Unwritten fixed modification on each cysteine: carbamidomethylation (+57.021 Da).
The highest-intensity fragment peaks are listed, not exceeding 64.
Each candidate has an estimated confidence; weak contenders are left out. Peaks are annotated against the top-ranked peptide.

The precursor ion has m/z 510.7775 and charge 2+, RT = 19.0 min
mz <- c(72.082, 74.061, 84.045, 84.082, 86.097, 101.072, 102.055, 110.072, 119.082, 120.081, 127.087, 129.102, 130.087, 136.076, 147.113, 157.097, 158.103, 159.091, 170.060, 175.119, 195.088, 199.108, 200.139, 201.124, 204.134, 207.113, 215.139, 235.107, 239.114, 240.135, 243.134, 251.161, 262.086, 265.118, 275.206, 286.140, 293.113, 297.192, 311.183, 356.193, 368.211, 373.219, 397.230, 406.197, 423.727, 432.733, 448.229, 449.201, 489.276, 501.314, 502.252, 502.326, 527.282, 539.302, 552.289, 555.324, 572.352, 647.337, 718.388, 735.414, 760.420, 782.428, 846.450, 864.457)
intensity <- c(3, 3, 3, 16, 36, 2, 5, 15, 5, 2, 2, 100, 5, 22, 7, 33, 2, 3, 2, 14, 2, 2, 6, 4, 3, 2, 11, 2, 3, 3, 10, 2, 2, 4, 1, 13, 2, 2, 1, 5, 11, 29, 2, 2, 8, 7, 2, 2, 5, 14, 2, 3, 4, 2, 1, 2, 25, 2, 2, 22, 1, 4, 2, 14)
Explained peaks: 175.119 -> y1+ | 373.219 -> y3+ | 501.314 -> y4+ | 251.161 -> y4++ | 572.352 -> y5+ | 735.414 -> y6+ | 368.211 -> y6++ | 864.457 -> y7+ | 432.733 -> y7++ | 157.097 -> b1+ | 286.140 -> b2+ | 449.201 -> b3+ | 356.193 -> y3-NH3+ | 555.324 -> y5-NH3+ | 718.388 -> y6-NH3+ | 129.102 -> a1+ | 199.108 -> int. PT | 200.139 -> int. AK | 207.113 -> int. YA-CO | 235.107 -> int. YA | 265.118 -> int. EY-CO | 293.113 -> int. EY | 297.192 -> int. AKP | 74.061 -> T immonium | 84.045 -> E-H2O immonium | 84.082 -> K-NH3 immonium | 86.097 -> L/I immonium | 102.055 -> E immonium | 136.076 -> Y immonium | 158.103 -> b1+ iso1
Peptide call: [Carbamyl]-IEYAKPTR (very high, 99%)
Chemical formula: C45H73N13O14; Calculated mass: 1019.5400 Da; Error: +0.4 ppm; Explained intensity: 76%; Bond coverage: 6 of 7; From protein: Heterogeneous nuclear ribonucleoprotein L (HNRNPL, P14866); Protein positions: 265-272; Residues the ladder does not order: P6-T7

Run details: Sample: Homo sapiens. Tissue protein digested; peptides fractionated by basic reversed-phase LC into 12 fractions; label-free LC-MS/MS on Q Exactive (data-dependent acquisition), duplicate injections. Sample conditions: material: lung tissue; clinical group: lung squamous cell carcinoma tumor; method: label-free LC-MS/MS, Q Exactive, basic reversed-phase fractionation; fraction: bRPLC fraction 04. Digestion: trypsin. For these spectra the fragmentation method was HCD.